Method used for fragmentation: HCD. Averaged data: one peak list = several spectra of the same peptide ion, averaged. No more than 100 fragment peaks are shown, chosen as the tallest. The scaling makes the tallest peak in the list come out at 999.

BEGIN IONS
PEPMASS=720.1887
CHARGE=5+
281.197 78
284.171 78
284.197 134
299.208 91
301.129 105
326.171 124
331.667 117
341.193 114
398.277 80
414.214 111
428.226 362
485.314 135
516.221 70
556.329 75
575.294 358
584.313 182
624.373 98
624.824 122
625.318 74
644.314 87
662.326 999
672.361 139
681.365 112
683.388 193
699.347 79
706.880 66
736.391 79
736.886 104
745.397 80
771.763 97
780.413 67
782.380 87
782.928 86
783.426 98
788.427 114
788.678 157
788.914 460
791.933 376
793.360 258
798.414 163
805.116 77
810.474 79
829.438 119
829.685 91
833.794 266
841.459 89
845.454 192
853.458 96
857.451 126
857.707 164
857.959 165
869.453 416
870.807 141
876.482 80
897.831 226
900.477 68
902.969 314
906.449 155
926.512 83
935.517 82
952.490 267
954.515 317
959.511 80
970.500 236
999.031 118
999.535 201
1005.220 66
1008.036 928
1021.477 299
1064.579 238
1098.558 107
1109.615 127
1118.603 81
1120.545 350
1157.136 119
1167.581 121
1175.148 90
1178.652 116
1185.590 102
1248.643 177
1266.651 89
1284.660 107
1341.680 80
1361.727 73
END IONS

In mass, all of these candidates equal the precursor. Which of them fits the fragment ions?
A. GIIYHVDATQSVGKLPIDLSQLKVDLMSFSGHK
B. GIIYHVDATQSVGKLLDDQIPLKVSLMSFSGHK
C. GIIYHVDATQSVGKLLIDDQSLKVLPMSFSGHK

The answer is A. Count the b and y ions that match: 41 for A, 29 for B and 27 for C.

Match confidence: 0.99
Peaks accounted for: y2 = 284.17; y3 = 341.19; y4 = 428.23; y5 = 575.29; y6 = 662.33; y6²⁺ = 331.67; y7 = 793.36; y8 = 906.45; y9 = 1021.48; y10 = 1120.55; y11 = 1248.64; y11²⁺ = 624.82; y12 = 1361.73; y12²⁺ = 681.37; y13²⁺ = 745.40; y14²⁺ = 788.91; y15²⁺ = 845.45; y16²⁺ = 902.97; y17²⁺ = 959.51; y18²⁺ = 1008.04; y18³⁺ = 672.36; y19²⁺ = 1064.58; y21²⁺ = 1157.14; y21³⁺ = 771.76; y23³⁺ = 833.79; y24³⁺ = 876.48; b3 = 284.20; b6 = 683.39; b7 = 798.41; b8 = 869.45; b9 = 970.50; b10 = 1098.56; b11 = 1185.59; b12 = 1284.66; b13 = 1341.68; b15²⁺ = 791.93; b18²⁺ = 954.52; b21²⁺ = 1118.60; b22²⁺ = 1175.15; b25³⁺ = 897.83; b26³⁺ = 935.52; y6-H2O = 644.31; y13-H2O²⁺ = 736.39; y13-NH3²⁺ = 736.89; y18-H2O²⁺ = 999.03; b9-H2O = 952.49; b11-H2O = 1167.58; b12-H2O = 1266.65; b15-H2O²⁺ = 782.93; b15-NH3²⁺ = 783.43; a8 = 841.46; internal GKL = 299.21; internal YH = 301.13; internal PID = 326.17; internal VGKL = 398.28; internal IYH = 414.21; y11²⁺+i = 625.32; y18-H2O²⁺+i = 999.54